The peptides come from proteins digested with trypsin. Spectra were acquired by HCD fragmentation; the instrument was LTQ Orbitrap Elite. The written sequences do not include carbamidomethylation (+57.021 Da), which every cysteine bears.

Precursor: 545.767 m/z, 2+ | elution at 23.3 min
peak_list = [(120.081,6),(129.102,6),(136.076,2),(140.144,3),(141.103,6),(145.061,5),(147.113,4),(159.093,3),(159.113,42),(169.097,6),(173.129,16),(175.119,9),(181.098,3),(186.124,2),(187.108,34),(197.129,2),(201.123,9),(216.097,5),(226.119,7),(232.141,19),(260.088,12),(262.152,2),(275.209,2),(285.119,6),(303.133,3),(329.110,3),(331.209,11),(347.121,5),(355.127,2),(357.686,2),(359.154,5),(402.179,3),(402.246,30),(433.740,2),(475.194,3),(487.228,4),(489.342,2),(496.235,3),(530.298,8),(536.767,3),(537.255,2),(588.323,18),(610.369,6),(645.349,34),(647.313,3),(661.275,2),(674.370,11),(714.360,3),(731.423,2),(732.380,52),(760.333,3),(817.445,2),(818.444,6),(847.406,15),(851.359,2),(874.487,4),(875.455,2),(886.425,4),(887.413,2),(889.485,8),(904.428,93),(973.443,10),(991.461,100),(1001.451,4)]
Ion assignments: 175.119 -> y1, 232.141 -> y2, 331.209 -> y3, 402.246 -> y4, 588.323 -> y5, 645.349 -> y6, 732.380 -> y7, 847.406 -> y8, 904.428 -> y9, 991.461 -> y10, 496.235 -> y10^2, 187.108 -> b2, 359.154 -> b4, 760.333 -> b8, 357.686 -> y7-18^2, 886.425 -> y9-18, 973.443 -> y10-18, 487.228 -> y10-18^2, 169.097 -> b2-18, 226.119 -> b3-18, 159.113 -> a2, 536.767 -> prec-18^2, 537.255 -> prec-17^2, 145.061 -> int SG, 260.088 -> int SGD, 347.121 -> int SGDS, 402.179 -> int SGWA, 159.093 -> imm. W
Match: VSGDSGWAVGR, probability 99%
Formula: C46H71N15O16
Bonds covered: 10 of 10
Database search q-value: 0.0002
Order not fixed by the main ion series: none